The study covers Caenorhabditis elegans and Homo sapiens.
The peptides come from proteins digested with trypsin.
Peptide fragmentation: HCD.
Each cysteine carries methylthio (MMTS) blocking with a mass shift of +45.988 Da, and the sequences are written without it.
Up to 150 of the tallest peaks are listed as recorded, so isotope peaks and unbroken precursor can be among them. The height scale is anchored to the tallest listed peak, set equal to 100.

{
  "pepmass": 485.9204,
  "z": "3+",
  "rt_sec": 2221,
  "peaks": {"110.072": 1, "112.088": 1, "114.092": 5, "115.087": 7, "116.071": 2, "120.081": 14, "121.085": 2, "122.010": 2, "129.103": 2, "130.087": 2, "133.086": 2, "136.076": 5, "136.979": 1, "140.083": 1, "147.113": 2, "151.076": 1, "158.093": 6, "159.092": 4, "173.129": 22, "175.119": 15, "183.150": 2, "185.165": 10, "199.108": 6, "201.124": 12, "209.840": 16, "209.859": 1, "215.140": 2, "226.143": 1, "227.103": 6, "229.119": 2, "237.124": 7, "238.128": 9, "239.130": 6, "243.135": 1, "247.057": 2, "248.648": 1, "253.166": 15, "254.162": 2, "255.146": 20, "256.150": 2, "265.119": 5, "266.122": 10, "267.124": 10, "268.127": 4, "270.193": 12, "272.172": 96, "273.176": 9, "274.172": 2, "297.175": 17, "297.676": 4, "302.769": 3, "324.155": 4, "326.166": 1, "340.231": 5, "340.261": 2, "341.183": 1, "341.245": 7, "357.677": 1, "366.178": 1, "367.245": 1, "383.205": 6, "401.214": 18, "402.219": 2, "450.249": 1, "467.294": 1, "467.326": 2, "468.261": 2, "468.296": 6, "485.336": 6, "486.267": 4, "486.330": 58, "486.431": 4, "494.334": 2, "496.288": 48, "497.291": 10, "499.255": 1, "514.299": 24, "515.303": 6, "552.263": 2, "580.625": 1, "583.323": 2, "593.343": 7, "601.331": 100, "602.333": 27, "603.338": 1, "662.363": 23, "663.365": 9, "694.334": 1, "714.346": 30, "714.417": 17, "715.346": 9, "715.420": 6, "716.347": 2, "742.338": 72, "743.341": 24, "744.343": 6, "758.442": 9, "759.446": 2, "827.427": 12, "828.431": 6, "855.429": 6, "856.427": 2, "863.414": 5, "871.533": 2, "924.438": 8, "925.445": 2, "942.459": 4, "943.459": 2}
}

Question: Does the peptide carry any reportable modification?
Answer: Nope.

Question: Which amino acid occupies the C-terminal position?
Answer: Residue: arginine (R).

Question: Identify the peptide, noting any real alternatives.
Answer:
#1 LRPEPCISLEPR (near certain)

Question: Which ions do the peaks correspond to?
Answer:
y5 601.331
y2 272.172
b6 742.338
b4 496.288
a6 714.346
y5 isotope 602.333
y4 514.299
b6 isotope 743.341
int IS-CO 173.129
y2-NH3 255.146
y3 401.214
y6 714.417
b5 2+ 297.175
y1 175.119
b2-NH3 253.166
int IS 201.124
a7 827.427
b2 270.193
b4 isotope 497.291
a6 isotope 715.346
y2 isotope 273.176
b8-H2O 924.438
b5 593.343
b6 2nd isotope 744.343
int PE 227.103
y1-NH3 158.093
y6 isotope 715.420
int PE-CO 199.108
a4 468.296
a7 isotope 828.431
b7 855.429
y4 isotope 515.303
y3-H2O 383.205
y7 863.414
b5 2+ isotope 297.676
b8 942.459
int PEP 324.155
int PC 247.057
b7 isotope 856.427
y5-H2O 583.323
y3 isotope 402.219
int LE-CO 215.140
a6 2nd isotope 716.347
y2-NH3 isotope 256.150
y2-H2O 254.162
b8-H2O isotope 925.445
b8 isotope 943.459
b3 367.245
y5 2nd isotope 603.338
int LE 243.135
b4 2+ 248.648
imm(R-NH3) 112.088

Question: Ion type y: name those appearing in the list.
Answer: y1, y2, y3, y4, y5, y6 and y7.

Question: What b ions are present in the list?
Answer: b2, b3, b4, b5, b6, b7 and b8.

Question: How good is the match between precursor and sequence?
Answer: The deviation from the calculated m/z of 485.9197 is +1.4 ppm.

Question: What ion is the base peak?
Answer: You are looking at y5 at m/z 601.331, which corresponds to the last 5 residues (SLEPR), charge 1+.